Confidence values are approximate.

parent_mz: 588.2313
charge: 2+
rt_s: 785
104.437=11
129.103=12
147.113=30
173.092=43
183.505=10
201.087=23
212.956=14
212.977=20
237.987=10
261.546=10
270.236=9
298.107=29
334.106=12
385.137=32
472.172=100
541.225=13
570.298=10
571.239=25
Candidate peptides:
* AEM[Oxidation]DAAVSSC[Trioxidation]K: 90%
Molecular formula: C43H74N12O22S2
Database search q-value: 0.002
Taxon: Bos taurus
Observed mass: 1174.448 Da
Residues whose order the peaks leave open: A1-E2, M3-A6
Annotation: 129.10: y1-H2O | 147.11: y1 | 173.09: a2 | 201.09: b2 | 298.11: y2 | 334.11: int. M[Oxidation]DA | 385.14: y3 | 472.17: y4 | 541.23: b6-CH4SO | 571.24: y5

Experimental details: In terms of species, the sample is from Bos taurus. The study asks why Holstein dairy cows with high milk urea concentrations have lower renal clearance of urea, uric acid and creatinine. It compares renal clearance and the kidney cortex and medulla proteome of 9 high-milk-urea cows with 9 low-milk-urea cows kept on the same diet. The sample: strain: German Holstein; material: kidney cortex and medulla; medium: total mixed ration, 15% crude protein. The digesting enzyme was trypsin. Instrument for these spectra: Q Exactive HF.